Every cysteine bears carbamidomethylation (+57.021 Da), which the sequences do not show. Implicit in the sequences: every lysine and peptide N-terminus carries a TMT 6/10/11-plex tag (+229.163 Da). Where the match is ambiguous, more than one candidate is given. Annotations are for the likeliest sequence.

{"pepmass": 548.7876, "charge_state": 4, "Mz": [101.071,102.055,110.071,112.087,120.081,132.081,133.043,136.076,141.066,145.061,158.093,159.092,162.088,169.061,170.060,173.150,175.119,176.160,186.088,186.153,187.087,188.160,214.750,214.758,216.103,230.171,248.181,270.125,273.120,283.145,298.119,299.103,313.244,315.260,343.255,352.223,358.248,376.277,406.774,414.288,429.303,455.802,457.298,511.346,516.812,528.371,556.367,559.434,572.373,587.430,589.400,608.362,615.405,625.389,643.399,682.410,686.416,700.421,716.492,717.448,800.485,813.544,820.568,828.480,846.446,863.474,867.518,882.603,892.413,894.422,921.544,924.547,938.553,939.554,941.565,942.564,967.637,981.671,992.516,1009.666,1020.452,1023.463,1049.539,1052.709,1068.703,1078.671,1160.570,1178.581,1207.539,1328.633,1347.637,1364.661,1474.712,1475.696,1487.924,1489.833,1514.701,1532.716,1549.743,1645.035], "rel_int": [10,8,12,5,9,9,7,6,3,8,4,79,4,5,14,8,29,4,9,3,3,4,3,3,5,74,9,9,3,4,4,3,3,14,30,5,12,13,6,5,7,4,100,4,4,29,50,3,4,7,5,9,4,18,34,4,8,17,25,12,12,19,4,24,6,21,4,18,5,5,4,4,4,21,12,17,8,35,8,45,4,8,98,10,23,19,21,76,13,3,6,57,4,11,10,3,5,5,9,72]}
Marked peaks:
y1 175.119
y3 589.400
y4 2+ 352.223
y5 863.474
y6 992.516
y7 1049.539
y8 1178.581
y9 1364.661
y11 1549.743
b1 343.255
b2 457.298
b3 556.367
b4 643.399
b5 700.421
b6 828.480
y1-NH3 158.093
y3-NH3 572.373
y4-NH3 686.416
y5-NH3 846.446
y8-H2O 1160.570
y9-NH3 1347.637
y10-H2O 1474.712
y10-NH3 1475.696
y11-NH3 1532.716
b4-H2O 625.389
b5-H2O 682.410
a1 315.260
a2 429.303
a3 528.371
a4 615.405
a6 800.485
internal SG 145.061
internal GQ 186.088
internal SGQ 273.120
Q immonium 101.071
E immonium 102.055
R-NH3 immonium 112.087
C(cam) immonium 133.043
W immonium 159.092
tag ion 230.171
Putative peptide: INVSGQWEGECNGKR (99%)
Modifications: only the fixed ones
Monoisotopic mass: 2191.1210 Da
Mass error: +0.1 ppm
Matched intensity: 60%
Cleavages seen: 13 of 14
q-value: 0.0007

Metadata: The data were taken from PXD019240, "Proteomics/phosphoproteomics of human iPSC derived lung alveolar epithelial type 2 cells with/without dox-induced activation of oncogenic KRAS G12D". The specimen is from Homo sapiens. Conditions of this sample: strain: iPSC line with NKX2-1 GFP and SFTPC tdTomato reporters; material: iPSC-derived alveolar epithelial type 2 cells; genotype: doxycycline-inducible KRAS G12D in AAVS1; extract: whole proteome; tmt mix: doxycycline vs vehicle. The proteins were cleaved with trypsin. The measurements were made on Q Exactive HF-X. The software merged each recognised isotope cluster into one peak at charge 1.